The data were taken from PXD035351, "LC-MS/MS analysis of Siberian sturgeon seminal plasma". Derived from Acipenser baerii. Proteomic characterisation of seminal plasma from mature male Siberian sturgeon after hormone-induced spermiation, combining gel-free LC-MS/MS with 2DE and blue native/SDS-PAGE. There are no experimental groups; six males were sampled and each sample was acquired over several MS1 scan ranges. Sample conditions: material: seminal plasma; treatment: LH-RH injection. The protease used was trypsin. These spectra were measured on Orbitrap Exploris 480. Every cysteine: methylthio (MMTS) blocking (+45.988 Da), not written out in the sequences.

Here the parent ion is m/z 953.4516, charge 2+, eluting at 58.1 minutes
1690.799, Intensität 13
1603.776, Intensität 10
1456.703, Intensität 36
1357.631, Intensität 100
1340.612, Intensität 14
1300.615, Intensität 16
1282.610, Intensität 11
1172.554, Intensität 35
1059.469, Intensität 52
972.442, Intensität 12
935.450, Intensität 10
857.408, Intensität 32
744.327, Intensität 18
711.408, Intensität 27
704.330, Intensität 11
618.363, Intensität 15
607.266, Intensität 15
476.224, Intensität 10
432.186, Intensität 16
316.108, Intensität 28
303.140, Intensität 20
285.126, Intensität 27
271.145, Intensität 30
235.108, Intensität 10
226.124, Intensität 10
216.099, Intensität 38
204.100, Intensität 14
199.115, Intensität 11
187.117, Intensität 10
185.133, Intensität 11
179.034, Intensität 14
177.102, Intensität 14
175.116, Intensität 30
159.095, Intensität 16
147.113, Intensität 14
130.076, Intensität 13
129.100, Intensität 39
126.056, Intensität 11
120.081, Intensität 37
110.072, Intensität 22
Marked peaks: y1 +R = 175.116; y3 +WD = 476.224; y4 +M = 607.266; y5 +H = 744.327; y6 +L = 857.408; y7 +D = 972.442; y8 +S = 1059.469; y9 +I = 1172.554; y10 +Q = 1300.615; y11 +G = 1357.631; y12 +V = 1456.703; y13 +F = 1603.776; y14 +S = 1690.799; b2 +SQ = 216.099; y11-NH3 = 1340.612; b4-H2O = 432.186; b12-NH3 = 1282.610; internal SF = 235.108; immonium H = 110.072; immonium F = 120.081
ID: SQSFVGQISDLHMWDR
Confidence in the match: firm, 99%
Not ruled out: none in contention
PTMs: none; Theoretical neutral mass: 1904.8839 Da; Intensity explained: 60%; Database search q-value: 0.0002; Protein match: Pentraxin family member (EOD39_13705, A0A662YMV0); Neutral mass: 1904.889 Da